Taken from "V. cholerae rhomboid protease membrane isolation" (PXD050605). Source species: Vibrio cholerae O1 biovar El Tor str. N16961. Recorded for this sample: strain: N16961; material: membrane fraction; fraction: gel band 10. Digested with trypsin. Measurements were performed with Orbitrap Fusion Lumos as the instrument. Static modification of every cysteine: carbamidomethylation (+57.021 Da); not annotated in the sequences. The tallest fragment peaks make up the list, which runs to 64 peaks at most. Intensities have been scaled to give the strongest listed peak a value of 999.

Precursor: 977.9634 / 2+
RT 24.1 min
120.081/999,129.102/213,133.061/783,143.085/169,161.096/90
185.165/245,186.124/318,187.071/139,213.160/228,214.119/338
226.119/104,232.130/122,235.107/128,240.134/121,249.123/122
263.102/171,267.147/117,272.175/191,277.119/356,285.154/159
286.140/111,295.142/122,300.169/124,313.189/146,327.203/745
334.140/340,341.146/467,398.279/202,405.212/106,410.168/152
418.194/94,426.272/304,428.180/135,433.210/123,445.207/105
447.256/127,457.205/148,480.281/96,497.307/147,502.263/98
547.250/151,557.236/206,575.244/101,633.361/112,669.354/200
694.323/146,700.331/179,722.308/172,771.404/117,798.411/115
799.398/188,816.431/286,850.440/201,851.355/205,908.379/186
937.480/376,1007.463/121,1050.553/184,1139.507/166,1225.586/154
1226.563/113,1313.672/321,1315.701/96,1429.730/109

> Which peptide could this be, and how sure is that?
LVNVAGDFPAGDSFFEGVN
Certainty: almost certain

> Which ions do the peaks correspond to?
y1: 133.061
y2: 232.130
y4: 418.194
y11: 1139.507
b2: 213.160
b3: 327.203
b4: 426.272
b5: 497.307
b7: 669.354
b8: 816.431
y2-H2O: 214.119
y5-H2O: 547.250
y6-H2O: 694.323
b5-NH3: 480.281
b8-H2O: 798.411
b8-NH3: 799.398
b13-H2O: 1225.586
b13-NH3: 1226.563
a2: 185.165
a4: 398.279
int(PAG): 226.119
int(NVA): 285.154
int(EGV): 286.140
int(VNV): 313.189
int(FEG): 334.140
int(PAGD): 341.146
int(PAGDS): 428.180
int(FEGV): 433.210
int(PAGDSF): 575.244
F immonium: 120.081

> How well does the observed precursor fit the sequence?
Calculation gives m/z 977.9627, hence an error of +0.7 ppm.

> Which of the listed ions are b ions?
b2, b3, b4, b5, b7 and b8.

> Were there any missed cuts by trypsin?
Zero missed sites.

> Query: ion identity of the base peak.
For m/z 120.081, the assignment is F immonium: the immonium ion of phenylalanine.